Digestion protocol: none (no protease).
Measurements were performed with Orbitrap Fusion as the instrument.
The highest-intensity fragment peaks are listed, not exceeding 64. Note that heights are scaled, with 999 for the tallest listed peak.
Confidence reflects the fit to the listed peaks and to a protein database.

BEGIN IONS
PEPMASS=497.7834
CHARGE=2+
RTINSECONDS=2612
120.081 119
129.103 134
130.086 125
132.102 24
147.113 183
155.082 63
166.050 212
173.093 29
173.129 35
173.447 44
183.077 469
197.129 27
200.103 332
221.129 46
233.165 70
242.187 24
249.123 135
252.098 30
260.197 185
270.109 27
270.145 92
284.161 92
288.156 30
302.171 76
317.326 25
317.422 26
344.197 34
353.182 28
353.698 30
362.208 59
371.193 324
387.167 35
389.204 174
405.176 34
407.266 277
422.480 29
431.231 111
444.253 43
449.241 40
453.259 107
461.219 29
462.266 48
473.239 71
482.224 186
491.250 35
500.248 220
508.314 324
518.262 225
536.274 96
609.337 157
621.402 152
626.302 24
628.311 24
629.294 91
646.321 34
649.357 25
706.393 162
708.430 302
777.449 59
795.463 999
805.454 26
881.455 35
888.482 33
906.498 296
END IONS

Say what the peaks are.
- y1 +K, 147.11
- y2 +I, 260.20
- y3 +F, 407.27
- y4 +T, 508.31
- y5 +L, 621.40
- y6 +S, 708.43
- y7 +S, 795.46
- y8²⁺ +Q, 462.27
- b2 +AQ, 200.10
- y1-H2O, 129.10
- y1-NH3, 130.09
- y2-H2O, 242.19
- y7-H2O, 777.45
- y8-NH3, 906.50
- y8-H2O²⁺, 453.26
- b2-NH3, 183.08
- b3-NH3, 270.11
- int(TF-CO), 221.13
- int(TF), 249.12
- int(SSL-H2O), 270.15
- int(SLT-H2O), 284.16
- int(SSL), 288.16
- int(SLT), 302.17
- int(LTF-H2O), 344.20
- int(LTF), 362.21
- int(SSLT), 389.20
- int(SLTF), 449.24
- Imm-F, 120.08

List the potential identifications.
1. AQSSLTFIK (confidence 0.99)

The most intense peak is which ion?
m/z 795.463 = y7; the last 7 residues (SSLTFIK), charge 1+.